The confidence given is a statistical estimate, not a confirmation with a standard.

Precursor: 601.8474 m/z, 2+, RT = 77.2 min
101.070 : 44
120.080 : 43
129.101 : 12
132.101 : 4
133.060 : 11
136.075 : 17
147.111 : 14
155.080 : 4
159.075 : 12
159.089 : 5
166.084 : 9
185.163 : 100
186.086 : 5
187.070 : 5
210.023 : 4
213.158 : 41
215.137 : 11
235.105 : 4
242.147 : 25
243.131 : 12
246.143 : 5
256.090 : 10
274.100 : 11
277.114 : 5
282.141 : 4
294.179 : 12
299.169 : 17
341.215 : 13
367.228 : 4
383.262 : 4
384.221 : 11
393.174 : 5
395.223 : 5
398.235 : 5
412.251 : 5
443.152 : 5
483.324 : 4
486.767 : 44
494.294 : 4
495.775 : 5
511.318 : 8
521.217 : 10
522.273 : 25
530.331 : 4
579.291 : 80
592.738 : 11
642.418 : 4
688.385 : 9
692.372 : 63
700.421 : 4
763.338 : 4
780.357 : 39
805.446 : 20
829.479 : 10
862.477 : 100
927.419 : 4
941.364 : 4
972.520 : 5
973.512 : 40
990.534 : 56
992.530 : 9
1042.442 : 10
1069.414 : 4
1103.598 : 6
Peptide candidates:
  VLQGLLGPMFK	0.99
Calculated monoisotopic mass: 1201.6893 Da
Backbone bonds with an ion: 8 of 10
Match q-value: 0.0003
Protein's organism: Homo sapiens
Measured neutral mass: 1201.680 Da
Residues the ladder does not order: V1-L2, P8-M9
What each peak is: y1 at 147.11, y2 at 294.18, y4 at 522.27, y5 at 579.29, y6 at 692.37, y8 at 862.48, y9 at 990.53, y9++ at 495.78, b2 at 213.16, b3 at 341.22, b4 at 398.24, b5 at 511.32, y1-H2O at 129.10, y9-NH3 at 973.51, b5-NH3 at 494.29, a2 at 185.16, a5 at 483.32, internal GP at 155.08, internal QG at 186.09, internal LQ at 242.15, internal LQG at 299.17, internal LQGL at 412.25, imm. Q at 101.07, imm. F at 120.08

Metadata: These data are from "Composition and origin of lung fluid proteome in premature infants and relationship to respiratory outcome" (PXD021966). Species sampled: Homo sapiens. Conditions of this sample: material: tracheal aspirate; clinical group: intubated premature infant with lung injury. The digest was prepared with trypsin. How were the spectra acquired? On Q Exactive, using HCD.